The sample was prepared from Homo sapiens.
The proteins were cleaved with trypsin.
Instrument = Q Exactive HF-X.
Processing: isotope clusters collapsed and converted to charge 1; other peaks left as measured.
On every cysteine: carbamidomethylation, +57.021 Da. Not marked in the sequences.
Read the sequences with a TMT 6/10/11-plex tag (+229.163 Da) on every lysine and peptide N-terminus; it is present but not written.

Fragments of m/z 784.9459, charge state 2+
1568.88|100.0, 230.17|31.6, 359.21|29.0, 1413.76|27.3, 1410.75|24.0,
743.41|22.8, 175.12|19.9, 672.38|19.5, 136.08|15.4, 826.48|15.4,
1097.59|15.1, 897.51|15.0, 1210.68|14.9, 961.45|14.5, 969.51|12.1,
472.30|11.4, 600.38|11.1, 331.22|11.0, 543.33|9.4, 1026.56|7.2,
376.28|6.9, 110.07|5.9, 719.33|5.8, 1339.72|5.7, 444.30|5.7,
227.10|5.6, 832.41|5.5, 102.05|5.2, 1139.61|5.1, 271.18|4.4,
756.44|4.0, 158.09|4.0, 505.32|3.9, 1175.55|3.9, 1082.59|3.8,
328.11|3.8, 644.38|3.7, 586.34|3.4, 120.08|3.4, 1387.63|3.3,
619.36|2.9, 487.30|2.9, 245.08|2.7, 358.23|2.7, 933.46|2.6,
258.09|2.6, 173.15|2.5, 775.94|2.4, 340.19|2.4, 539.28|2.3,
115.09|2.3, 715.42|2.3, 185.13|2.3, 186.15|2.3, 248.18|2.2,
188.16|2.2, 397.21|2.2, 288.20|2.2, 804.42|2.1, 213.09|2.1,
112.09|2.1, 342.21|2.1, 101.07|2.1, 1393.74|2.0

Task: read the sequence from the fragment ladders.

The precursor is at m/z 784.9459, its charge is 2+, and its neutral mass is 1567.877 Da.

Beginning at water plus a proton (19.018), read the y ions from the C-terminus:
y1 175.12: +156.10 = R
y2 288.20: +113.08 = L/I
y 487.30: +199.10 = a gap that fits A + Q (order open)
y 600.38: +113.08 = L/I
y 826.48: +226.10 = a gap that fits E + P (order open)
y 897.51: +71.03 = A
y 1026.56: +129.05 = E
y 1097.59: +71.03 = A
y 1210.68: +113.09 = L/I
MH+ - last y ion: 358.20 = E with the terminal +229.16

b ions read from the N-terminal end; the starting point is a proton (1.007):
b1 359.21: +358.20 = E with the terminal +229.16
b2 472.30: +113.09 = L/I
b3 543.33: +71.03 = A
b4 672.38: +129.05 = E
b5 743.41: +71.03 = A
b7 969.51: +226.10 = a gap that fits E + P (order open)
b8 1082.59: +113.08 = L/I
b9 1139.61: +57.02 = G

From b 1139.61, y 288.20 and the neutral mass: 142.08 = a gap consistent with A + A

Combined: ELAEA<gap 226.10>LG<gap 142.08>LR. These steps give only the mass of each gap. L = Leu or Ile.

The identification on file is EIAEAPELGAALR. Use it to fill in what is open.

The gap of 226.10 is PE, calculated 226.095.
The gap of 142.08 is AA, calculated 142.074.
Whole peptide: calculated 1567.877 Da, measured 1567.877.

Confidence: near certain
Ion assignments:
| m/z | ion |
|---|---|
| 102.05 | immonium E |
| 112.09 | immonium R-NH3 |
| 158.09 | y1-NH3+ |
| 175.12 | y1+ |
| 185.13 | int. IA |
| 227.10 | int. PE |
| 230.17 | intact tag |
| 271.18 | y2-NH3+ |
| 288.20 | y2+ |
| 331.22 | a1+ |
| 340.19 | int. PEL |
| 342.21 | y3-NH3+ |
| 359.21 | b1+ |
| 397.21 | int. PELG |
| 444.30 | a2+ |
| 472.30 | b2+ |
| 487.30 | y5+ |
| 539.28 | int. PELGAA |
| 543.33 | b3+ |
| 600.38 | y6+ |
| 644.38 | a4+ |
| 672.38 | b4+ |
| 715.42 | a5+ |
| 743.41 | b5+ |
| 775.94 | precursor-H2O++ |
| 826.48 | y8+ |
| 897.51 | y9+ |
| 969.51 | b7+ |
| 1026.56 | y10+ |
| 1082.59 | b8+ |
| 1097.59 | y11+ |
| 1139.61 | b9+ |
| 1210.68 | y12+ |
| 1568.88 | precursor+ |